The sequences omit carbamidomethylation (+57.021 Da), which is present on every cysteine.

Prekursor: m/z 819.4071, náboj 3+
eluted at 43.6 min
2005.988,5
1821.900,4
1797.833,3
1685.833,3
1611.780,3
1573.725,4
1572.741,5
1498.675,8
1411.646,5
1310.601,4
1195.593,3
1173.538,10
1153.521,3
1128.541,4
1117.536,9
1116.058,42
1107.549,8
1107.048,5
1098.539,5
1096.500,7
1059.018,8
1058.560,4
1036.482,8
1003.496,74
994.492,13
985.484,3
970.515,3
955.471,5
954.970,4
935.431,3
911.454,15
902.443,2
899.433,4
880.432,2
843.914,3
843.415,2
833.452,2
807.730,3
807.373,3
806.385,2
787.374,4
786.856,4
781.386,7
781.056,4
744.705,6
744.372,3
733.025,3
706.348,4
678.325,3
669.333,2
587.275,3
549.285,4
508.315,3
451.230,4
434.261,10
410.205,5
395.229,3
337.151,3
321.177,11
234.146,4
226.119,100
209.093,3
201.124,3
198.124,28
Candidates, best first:
  PQPQPSPLLSTHHTQEEDISSK - almost certain, 99%
Mods: none; Molecular formula: C105H166N30O38; Protein: DNA excision repair protein ERCC-6-like (ERCC6L, Q2NKX8); Residues: 750-771; Species: Homo sapiens; Measured neutral mass: 2455.199 Da
Ions assigned: 234.146 is y2; 321.177 is y3; 434.261 is y4; 549.285 is y5; 678.325 is y6; 807.373 is y7; 935.431 is y8; 1036.482 is y9; 1173.538 is y10; 587.275 is y10++; 1310.601 is y11; 1411.646 is y12; 1498.675 is y13; 806.385 is y14++; 1821.900 is y16; 911.454 is y16++; 954.970 is y17++; 2005.988 is y18; 1003.496 is y18++; 1116.058 is y20++; 744.372 is y20+++; 226.119 is b2; 451.230 is b4; 902.443 is y16-H2O++; 994.492 is y18-H2O++; 1059.018 is y19-NH3++; 1107.048 is y20-H2O++; 1107.549 is y20-NH3++; 209.093 is b2-NH3; 198.124 is a2; 201.124 is internal-LS; 395.229 is internal-PSPL; 410.205 is internal-PQPS; 508.315 is internal-PSPLL; 744.705 is y20+++ M+1; 955.471 is y17++ M+1

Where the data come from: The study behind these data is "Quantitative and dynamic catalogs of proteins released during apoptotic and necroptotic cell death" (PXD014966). The sample derives from Homo sapiens. Experimental condition: time: 7 h; method: label-free. Peptides were generated by digestion with trypsin. The spectra were recorded with HCD fragmentation.